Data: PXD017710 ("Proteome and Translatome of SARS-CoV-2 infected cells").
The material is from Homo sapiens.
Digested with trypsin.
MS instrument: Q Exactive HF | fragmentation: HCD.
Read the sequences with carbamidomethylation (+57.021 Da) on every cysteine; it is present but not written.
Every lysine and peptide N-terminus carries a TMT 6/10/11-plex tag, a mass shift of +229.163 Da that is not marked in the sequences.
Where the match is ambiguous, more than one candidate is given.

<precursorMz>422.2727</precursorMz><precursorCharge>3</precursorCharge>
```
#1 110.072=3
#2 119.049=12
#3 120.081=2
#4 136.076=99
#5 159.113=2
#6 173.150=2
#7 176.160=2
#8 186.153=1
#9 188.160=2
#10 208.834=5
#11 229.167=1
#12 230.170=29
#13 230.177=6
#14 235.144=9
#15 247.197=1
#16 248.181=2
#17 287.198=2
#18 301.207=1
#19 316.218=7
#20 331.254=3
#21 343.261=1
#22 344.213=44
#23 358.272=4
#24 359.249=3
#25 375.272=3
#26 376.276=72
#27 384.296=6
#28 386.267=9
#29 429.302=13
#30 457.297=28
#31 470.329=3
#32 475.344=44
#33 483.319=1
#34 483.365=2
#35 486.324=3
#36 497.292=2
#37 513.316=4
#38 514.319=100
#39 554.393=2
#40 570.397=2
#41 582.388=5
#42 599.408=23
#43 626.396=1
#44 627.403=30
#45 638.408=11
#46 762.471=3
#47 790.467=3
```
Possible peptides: {"NLGLYVK": "secure"}
Modifications: only the fixed ones
Chemical formula: C54[13C]8H103N11[15N]2O14
Precursor mass error: +0.5 ppm
Explained intensity: 84%
Backbone bonds with an ion: 6 of 6
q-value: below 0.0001
Taxon: Homo sapiens
Measured neutral mass: 1263.796 Da
Residues the ladder does not order: none
Peaks accounted for: immonium Y at 136.076; whole tag at 230.170; a1+ at 316.218; b1+ at 344.213; y1-NH3+ at 359.249; y1+ at 376.276; a2+ at 429.302; b2+ at 457.297; y2+ at 475.344; a3+ at 486.324; b3-NH3+ at 497.292; b3+ at 514.319; a4+ at 599.408; b4+ at 627.403; y3+ at 638.408; a5+ at 762.471; b5+ at 790.467